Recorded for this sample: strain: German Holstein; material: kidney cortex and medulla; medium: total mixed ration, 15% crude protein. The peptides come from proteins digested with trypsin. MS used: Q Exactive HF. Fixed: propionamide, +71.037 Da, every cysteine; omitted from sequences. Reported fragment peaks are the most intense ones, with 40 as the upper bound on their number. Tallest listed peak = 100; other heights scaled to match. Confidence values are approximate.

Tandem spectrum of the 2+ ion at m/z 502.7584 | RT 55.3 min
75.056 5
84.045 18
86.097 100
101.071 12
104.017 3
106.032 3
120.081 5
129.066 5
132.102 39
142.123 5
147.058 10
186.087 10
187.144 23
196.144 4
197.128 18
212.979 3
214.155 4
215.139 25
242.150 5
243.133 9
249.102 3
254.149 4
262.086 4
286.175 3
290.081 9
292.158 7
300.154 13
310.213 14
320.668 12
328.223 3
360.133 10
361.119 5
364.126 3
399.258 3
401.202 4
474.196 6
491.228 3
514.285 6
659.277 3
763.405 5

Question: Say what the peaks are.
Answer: 132.102 -> y1 +I, 491.228 -> y4 +CGQ, 215.139 -> b2 +IT, 328.223 -> b3 +I, 399.258 -> b4 +A, 514.285 -> b5 +D, 242.150 -> y2-H2O, 243.133 -> y2-NH3, 300.154 -> y3-NH3, 474.196 -> y4-NH3, 659.277 -> y6-H2O, 197.128 -> b2-H2O, 310.213 -> b3-H2O, 187.144 -> a2, 186.087 -> int(GQ), 262.086 -> int(DC-CO), 286.175 -> int(TIA), 290.081 -> int(DC), 360.133 -> int(CGQ), 361.119 -> int(ADC), 401.202 -> int(TIAD), 84.045 -> Imm-Q-NH3, 86.097 -> Imm-L/I, 101.071 -> Imm-Q

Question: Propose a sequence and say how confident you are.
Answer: ITIADCGQI
Conf.: high, 98%
Runners-up: none

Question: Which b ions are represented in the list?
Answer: b2, b3, b4 and b5.